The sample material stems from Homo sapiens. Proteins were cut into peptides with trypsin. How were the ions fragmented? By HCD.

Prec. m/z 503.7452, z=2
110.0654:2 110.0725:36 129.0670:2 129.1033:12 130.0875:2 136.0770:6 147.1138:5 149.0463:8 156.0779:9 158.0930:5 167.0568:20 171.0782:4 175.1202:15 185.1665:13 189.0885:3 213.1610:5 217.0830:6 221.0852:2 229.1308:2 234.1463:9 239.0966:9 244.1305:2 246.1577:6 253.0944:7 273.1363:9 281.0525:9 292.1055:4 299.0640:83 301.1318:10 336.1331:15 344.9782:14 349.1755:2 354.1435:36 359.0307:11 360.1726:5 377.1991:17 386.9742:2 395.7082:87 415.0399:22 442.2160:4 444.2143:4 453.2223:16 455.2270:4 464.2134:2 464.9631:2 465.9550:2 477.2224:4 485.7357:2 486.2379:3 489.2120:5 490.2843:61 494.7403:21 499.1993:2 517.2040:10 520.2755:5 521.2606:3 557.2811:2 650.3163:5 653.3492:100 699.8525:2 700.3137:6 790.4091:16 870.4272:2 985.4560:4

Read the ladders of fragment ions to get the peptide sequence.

The precursor's neutral mass is 1005.476 Da, given m/z 503.7452 and charge 2+.

Take water plus a proton (19.018) as the start and read the y series from the C-terminus:
y1 175.1202: +156.1024 = R
y2 246.1577: +71.0375 = A
y3 377.1991: +131.0414 = M
y4 490.2843: +113.0852 = L/I
y5 653.3492: +163.0649 = Y
y6 790.4091: +137.0599 = H
MH+ minus the last y ion: 216.07 = tentatively D + T, or E + S, order unknown

b ladder, starting at 1.007 for a proton, read from the N-terminus:
b2 217.0830: +216.0757 = tentatively D + T, or E + S, order unknown
b3 354.1435: +137.0605 = H
b4 517.2040: +163.0605 = Y

Together the steps give {216.0757}HYLMAR, with each open stretch written as its mass. Each L may be isoleucine.

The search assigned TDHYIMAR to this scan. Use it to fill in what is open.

216.0757: TD, 216.075 by calculation
Its calculated mass is 1005.470 Da, and the precursor gives 1005.476.

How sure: almost certain
Annotation: H immonium (110.07); Y immonium (136.08); y1-NH3 (158.09); y1 (175.12); a2 (189.09); b2 (217.08); y2-NH3 (229.13); y2 (246.16); internal DH (253.09); internal HY-CO (273.14); internal HY (301.13); b3-H2O (336.13); b3 (354.14); y3-NH3 (360.17); y3 (377.20); y6 2+ (395.71); y7-H2O 2+ (444.21); y7 2+ (453.22); a4 (489.21); y4 (490.28); p-H2O 2+ (494.74); b4-H2O (499.20); b4 (517.20); y5 (653.35); y6 (790.41)